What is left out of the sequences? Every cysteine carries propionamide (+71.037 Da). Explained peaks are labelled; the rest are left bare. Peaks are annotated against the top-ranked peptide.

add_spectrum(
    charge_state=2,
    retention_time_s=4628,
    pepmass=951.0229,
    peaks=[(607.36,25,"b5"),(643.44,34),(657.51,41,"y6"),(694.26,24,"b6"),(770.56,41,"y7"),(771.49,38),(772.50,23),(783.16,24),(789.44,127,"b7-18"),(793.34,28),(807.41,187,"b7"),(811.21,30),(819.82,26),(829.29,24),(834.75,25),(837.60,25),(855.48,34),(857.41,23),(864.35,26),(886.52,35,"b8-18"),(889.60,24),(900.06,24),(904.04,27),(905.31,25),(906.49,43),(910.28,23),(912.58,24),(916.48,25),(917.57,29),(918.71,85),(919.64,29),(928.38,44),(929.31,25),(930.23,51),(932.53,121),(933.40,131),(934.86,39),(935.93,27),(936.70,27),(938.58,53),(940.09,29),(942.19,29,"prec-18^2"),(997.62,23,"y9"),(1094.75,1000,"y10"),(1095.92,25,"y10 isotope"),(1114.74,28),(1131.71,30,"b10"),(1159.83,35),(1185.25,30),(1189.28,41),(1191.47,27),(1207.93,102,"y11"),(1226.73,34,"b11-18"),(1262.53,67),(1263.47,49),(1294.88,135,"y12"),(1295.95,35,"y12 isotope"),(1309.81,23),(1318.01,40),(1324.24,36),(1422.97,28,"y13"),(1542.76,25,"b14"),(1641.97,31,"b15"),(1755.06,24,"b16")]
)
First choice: FDSEQSLPNLLNALVIK
Reliability: high
Other candidates: none
PTMs: none
Calculated mass: 1900.0306 Da
Mass error: +0.4 ppm
Explained intensity: 55%
Protein: ATP synthase subunit beta (atpD, Q180W5)
Precursor neutral mass: 1900.031 Da
Residues whose order the peaks leave open: F1-E4, N9-L10, N12-L14

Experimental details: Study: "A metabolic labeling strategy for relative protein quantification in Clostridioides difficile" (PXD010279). The origin of the sample is Clostridioides difficile 630. The sample: strain: 630Δerm; material: cells; extract: cytosolic protein fraction; medium: brain heart infusion (BHI) complex medium; time: late exponential phase; internal standard: 15N-labelled cells grown on 15N-CDCM. Peptides were generated by digestion with trypsin. Note that the data were acquired on LTQ Orbitrap Velos with CID fragmentation. Fragment m/z values are accurate only to about 0.5.